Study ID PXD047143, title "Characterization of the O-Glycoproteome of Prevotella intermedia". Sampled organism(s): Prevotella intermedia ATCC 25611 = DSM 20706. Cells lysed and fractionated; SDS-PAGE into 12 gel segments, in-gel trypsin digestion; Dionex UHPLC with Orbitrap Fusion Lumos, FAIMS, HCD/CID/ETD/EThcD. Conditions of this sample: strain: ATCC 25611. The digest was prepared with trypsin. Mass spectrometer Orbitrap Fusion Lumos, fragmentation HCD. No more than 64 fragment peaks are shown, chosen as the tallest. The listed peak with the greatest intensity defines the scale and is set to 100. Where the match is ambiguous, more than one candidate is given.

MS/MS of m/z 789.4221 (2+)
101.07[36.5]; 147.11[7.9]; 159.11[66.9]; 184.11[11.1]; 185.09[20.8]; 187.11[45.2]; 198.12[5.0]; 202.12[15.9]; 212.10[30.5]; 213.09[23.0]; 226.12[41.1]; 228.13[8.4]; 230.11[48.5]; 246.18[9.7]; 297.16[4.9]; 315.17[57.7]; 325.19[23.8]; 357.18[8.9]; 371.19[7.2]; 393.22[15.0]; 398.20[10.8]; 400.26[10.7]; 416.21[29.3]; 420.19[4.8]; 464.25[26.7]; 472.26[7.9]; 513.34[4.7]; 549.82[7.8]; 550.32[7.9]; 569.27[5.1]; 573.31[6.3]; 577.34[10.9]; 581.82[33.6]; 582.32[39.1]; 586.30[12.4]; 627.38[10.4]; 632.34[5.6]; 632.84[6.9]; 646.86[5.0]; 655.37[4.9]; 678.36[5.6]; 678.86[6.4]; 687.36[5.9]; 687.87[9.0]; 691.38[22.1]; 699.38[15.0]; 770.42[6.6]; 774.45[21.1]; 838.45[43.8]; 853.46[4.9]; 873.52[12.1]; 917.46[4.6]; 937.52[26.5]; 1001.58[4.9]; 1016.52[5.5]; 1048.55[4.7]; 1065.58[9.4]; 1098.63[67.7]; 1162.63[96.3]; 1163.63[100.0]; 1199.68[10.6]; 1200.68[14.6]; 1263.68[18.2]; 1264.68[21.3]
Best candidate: SVQTPQVFNIAM[Oxidation]VK
Posterior probability: 99%
Modifications: oxidation on M12; Explained intensity: 90%; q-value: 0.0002; Precursor neutral mass: 1576.830 Da
Peaks accounted for: imm(Q) 101.07, y1 147.11, a2 159.11, b2 187.11, int. PQ-CO 198.12, int. QT-CO 202.12, int. QT-H2O 212.10, int. PQ 226.12, int. VQ 228.13, int. QT 230.11, y2 246.18, b3-H2O 297.16, b3 315.17, int. PQV 325.19, y3 393.22, b4-H2O 398.20, y4-CH4SO 400.26, b4 416.21, y4 464.25, int. PQVF 472.26, y5-CH4SO 513.34, y10-CH4SO^2 549.82, y10-CH4SO^2 isotope 550.32, y10-NH3^2 573.31, y5 577.34, y10^2 581.82, y10^2 isotope 582.32, int. PQVFN 586.30, y6-CH4SO 627.38, y11^2 632.34, y11^2 isotope 632.84, y12-H2O^2 687.36, y12-H2O^2 isotope 687.87, y6 691.38, int. PQVFNI 699.38, y7-CH4SO 774.45, y7 838.45, y8-CH4SO 873.52, y8 937.52, y9-CH4SO 1001.58, y9-NH3 1048.55, y9 1065.58, y10-CH4SO 1098.63, y10 1162.63, y10 isotope 1163.63, y11-CH4SO 1199.68, y11-CH4SO isotope 1200.68, y11 1263.68, y11 isotope 1264.68